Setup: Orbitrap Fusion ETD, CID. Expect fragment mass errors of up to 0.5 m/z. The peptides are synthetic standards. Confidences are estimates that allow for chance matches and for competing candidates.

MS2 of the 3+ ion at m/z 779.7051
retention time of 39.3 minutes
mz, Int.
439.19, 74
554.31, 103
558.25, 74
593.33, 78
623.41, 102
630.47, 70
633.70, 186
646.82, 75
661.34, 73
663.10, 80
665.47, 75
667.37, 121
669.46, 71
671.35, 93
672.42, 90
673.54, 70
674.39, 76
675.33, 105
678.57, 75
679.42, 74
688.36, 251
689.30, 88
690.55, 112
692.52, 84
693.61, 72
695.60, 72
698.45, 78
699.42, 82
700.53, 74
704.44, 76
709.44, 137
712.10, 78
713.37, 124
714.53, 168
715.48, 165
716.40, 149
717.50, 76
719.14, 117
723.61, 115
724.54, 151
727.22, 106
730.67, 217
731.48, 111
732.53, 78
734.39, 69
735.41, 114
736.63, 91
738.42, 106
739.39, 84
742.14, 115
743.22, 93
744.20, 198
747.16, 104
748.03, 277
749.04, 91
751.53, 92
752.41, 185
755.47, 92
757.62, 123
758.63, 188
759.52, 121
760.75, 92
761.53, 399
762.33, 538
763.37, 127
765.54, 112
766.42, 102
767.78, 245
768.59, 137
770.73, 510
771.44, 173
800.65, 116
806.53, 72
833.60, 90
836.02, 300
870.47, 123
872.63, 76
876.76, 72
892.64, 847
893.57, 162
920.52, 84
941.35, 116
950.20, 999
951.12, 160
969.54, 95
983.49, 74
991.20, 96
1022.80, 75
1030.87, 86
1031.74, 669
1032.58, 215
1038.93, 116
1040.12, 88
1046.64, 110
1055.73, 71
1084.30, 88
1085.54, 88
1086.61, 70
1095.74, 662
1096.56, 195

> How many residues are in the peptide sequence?
The peptide is 20 residues long.

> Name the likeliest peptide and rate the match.
LHIDM(+15.99)TPFLKESGNALDYQE
Certainty: 0.99
Alternative assignments: -

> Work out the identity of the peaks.
y3 (439.19); y4 (554.31); y5 (667.37); b11++ (671.35); b6 (727.22); y6 (738.42); y13++ (757.62); b14++ (800.65); b15++ (836.02); b16++ (892.64); b17++ (950.20); b18++ (1031.74); b19++ (1095.74)

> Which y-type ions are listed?
y3, y4, y5, y6 and y13.

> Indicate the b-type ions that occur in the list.
b6, b11, b14, b15, b16, b17, b18 and b19.

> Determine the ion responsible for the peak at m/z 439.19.
Ion y3 is the peak at m/z 439.19: the last 3 residues (YQE), charge 1+.